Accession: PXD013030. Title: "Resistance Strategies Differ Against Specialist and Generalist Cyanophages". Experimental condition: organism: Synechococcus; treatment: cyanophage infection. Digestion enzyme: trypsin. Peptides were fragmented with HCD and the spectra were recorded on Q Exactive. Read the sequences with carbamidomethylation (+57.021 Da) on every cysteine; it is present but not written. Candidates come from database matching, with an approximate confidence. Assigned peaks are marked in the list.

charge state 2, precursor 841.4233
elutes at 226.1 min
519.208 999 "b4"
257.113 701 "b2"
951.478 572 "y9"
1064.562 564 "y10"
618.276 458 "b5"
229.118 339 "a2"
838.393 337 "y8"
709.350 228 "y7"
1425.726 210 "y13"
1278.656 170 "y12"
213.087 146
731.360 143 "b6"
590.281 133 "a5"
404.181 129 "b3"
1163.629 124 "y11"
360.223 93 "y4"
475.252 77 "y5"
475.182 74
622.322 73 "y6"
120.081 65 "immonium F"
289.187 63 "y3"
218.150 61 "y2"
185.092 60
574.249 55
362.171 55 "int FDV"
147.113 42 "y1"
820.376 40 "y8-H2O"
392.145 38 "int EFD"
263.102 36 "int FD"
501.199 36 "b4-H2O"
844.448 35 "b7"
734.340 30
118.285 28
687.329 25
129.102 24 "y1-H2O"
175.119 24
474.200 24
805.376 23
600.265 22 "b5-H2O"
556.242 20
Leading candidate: [Delta:H(2)C(2)]-TEFDVILESFDAAAK, probability 85%
Modifications: an acetaldehyde adduct on the N-terminus
Monoisotopic mass: 1680.8247 Da
Mass error: +4.4 ppm
Matched intensity: 92%
Bond coverage: 13 of 14
Precursor neutral mass: 1680.832 Da